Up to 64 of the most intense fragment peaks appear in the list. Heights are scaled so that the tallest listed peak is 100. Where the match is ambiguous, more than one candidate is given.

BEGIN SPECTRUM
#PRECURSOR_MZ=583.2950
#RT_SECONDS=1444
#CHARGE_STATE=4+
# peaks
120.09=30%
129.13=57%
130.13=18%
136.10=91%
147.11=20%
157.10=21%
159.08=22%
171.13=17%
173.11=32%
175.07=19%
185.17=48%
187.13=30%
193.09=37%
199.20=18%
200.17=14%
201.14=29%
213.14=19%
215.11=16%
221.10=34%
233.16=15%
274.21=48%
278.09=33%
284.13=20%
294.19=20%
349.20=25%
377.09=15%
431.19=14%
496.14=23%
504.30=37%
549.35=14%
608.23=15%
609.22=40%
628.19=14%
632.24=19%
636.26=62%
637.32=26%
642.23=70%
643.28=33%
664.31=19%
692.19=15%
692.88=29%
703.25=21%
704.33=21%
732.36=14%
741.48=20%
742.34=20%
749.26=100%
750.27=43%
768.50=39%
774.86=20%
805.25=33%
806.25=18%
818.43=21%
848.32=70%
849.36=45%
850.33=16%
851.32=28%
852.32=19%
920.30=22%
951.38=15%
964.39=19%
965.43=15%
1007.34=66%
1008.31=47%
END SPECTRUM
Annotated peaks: y1 (147.11) | y2 (284.13) | y3 (431.19) | y5 (642.23) | y6 (805.25) | y7 (920.30) | y8 (1007.34) | y8(2+) (504.30) | y12(2+) (692.19) | y13(2+) (742.34) | b6 (636.26) | b7 (749.26) | b8 (848.32) | a6 (608.23) | immonium F (120.09) | immonium Y (136.10) | b6 iso1 (637.32) | y5 iso1 (643.28) | b7 iso1 (750.27) | y6 iso1 (806.25) | b8 iso1 (849.36) | y8 iso1 (1008.31)
Peptide matches:
- NLDHGVLVVGYGVSDYPNFHK, 0.99
Chemical formula: C107H156N28O31 | Precursor mass error: +0.8 ppm | Intensity explained: 47% | Backbone bonds with an ion: 11 of 20 | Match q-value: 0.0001 | Measured neutral mass: 2329.151 Da | Residues the ladder does not order: N1-V6, G10-V13, P17-N18

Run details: The study covers Drosophila melanogaster and Homo sapiens. Experimental condition: strain: S2. Enzymatic digestion was performed using trypsin. Note that the instrument was Orbitrap Fusion. MS2 resolution: low (0.5 m/z tolerance).